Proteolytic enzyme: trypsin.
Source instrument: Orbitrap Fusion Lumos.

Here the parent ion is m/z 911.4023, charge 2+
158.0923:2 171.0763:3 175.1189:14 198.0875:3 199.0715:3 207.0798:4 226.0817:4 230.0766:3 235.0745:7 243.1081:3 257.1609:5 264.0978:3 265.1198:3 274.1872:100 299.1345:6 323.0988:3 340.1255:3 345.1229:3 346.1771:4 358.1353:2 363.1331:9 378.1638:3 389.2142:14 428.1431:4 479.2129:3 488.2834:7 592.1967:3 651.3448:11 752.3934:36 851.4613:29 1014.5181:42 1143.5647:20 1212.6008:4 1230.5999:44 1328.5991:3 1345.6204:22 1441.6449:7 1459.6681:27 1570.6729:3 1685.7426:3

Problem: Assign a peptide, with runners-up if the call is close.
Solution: M(+15.99)SQNDSEYVTYVDVR (0.99)

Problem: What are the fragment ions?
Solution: [(158.09, "y1-NH3"), (171.08, "b2-CH4SO"), (175.12, "y1"), (207.08, "a2"), (230.08, "int. ND"), (235.07, "b2"), (243.11, "int. QN"), (257.16, "y2-NH3"), (265.12, "int. TY"), (274.19, "y2"), (299.13, "b3-CH4SO"), (345.12, "b3-H2O"), (358.14, "int. QND"), (363.13, "b3"), (378.16, "int. YVD"), (389.21, "y3"), (479.21, "int. SEYV"), (488.28, "y4"), (592.20, "b5"), (651.34, "y5"), (752.39, "y6"), (851.46, "y7"), (1014.52, "y8"), (1143.56, "y9"), (1230.60, "y10"), (1328.60, "y11-NH3"), (1345.62, "y11"), (1459.67, "y12")]

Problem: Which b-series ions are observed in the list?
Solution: b2, b3 and b5.